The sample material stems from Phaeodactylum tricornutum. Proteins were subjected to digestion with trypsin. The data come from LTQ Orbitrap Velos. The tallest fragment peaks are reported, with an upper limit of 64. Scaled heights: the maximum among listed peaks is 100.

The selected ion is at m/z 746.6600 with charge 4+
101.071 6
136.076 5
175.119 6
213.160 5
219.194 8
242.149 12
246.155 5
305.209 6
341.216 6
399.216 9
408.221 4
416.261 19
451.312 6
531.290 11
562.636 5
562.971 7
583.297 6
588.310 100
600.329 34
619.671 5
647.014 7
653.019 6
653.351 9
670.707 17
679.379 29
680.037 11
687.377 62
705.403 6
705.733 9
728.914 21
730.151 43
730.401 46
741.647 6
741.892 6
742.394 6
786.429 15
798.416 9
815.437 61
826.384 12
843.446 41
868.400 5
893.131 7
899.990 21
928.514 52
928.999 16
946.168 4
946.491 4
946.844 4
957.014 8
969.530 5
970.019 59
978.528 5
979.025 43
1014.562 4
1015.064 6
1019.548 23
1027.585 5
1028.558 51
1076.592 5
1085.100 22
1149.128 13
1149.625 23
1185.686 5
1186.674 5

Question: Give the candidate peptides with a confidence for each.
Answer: (+304.21)-YDQDVK(+304.21)VDNIGTVLQVGDGIAR
Conf.: 0.99

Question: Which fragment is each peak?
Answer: immonium Q at 101.07, immonium Y at 136.08, y1 at 175.12, internal VL at 213.16, internal LQ at 242.15, y2 at 246.16, tag ion at 305.21, internal VLQ at 341.22, y8-H2O++ at 399.22, y8++ at 408.22, y4 at 416.26, y5 at 531.29, b2 at 583.30, y6 at 588.31, b6++ at 679.38, y7 at 687.38, b7++ at 728.91, b8++ at 786.43, y8-NH3 at 798.42, y8 at 815.44, b4 at 826.38, b9++ at 843.45, b10++ at 899.99, y9 at 928.51, b12-H2O++ at 970.02, b12++ at 979.03, b13-H2O++ at 1019.55, y10 at 1027.59, b13++ at 1028.56, b14-NH3++ at 1076.59, b14++ at 1085.10, b15++ at 1149.13, b15++ iso1 at 1149.63

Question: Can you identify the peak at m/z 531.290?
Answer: Ion: y5. m/z: 531.290. Corresponds to the last 5 residues (DGIAR), charge 1+.

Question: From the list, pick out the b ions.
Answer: b2, b4, b6, b7, b8, b9, b10, b12, b13, b14 and b15.

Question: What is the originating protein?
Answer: ATP synthase subunit alpha, chloroplastic (atpA, A0T0F1), residues 20 to 41.